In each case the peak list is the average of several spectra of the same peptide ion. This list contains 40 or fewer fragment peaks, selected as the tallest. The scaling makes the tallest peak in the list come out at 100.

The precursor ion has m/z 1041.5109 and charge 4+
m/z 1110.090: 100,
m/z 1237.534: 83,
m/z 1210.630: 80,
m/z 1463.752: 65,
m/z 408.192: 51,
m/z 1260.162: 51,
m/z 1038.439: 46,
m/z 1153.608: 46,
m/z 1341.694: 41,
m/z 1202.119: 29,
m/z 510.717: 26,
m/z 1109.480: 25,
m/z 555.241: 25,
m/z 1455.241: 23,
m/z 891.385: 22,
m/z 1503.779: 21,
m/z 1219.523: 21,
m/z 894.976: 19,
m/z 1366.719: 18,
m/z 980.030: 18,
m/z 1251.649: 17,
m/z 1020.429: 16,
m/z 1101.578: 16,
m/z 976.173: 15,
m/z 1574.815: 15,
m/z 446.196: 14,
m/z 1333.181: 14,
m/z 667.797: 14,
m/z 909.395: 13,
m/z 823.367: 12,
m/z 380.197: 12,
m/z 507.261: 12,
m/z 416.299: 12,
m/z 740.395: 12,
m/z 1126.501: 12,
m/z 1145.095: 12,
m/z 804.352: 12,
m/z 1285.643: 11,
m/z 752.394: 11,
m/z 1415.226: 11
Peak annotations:
416.299  y3
1366.719  y12
1503.779  y13
752.394  y13(2+)
1574.815  y14
894.976  y16(2+)
980.030  y18(2+)
1110.090  y20(2+)
740.395  y20(3+)
1153.608  y21(2+)
1210.630  y22(2+)
1260.162  y23(2+)
1341.694  y24(2+)
1415.226  y25(2+)
1463.752  y26(2+)
976.173  y26(3+)
909.395  b10
1038.439  b11
1109.480  b12
1237.534  b13
1101.578  y20-17(2+)
1145.095  y21-17(2+)
1202.119  y22-17(2+)
1251.649  y23-17(2+)
1333.181  y24-17(2+)
1455.241  y26-17(2+)
804.352  b9-18
891.385  b10-18
1020.429  b11-18
1219.523  b13-18
380.197  HEL internal
408.192  PFY internal
507.261  PFYV internal
Rank 1: YPTAGSSSASEAQPFYVNSPYGITLAHNGNLTNAHELRK (confidence 0.85)
Modified residues: none
Elemental formula: C183H276N52O60
Monoisotopic mass: 4162.0144 Da
Cleavages seen: 16 of 38
Protein: Amidophosphoribosyltransferase (purF, P0AG16)
Protein positions: 75-113
Residues the ladder does not order: Y1-S10, P20-Y21, G22-I23, T24-L25, N28-E36, L37-K39

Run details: The biological material was derived from Escherichia coli. Spectra were acquired by HCD fragmentation.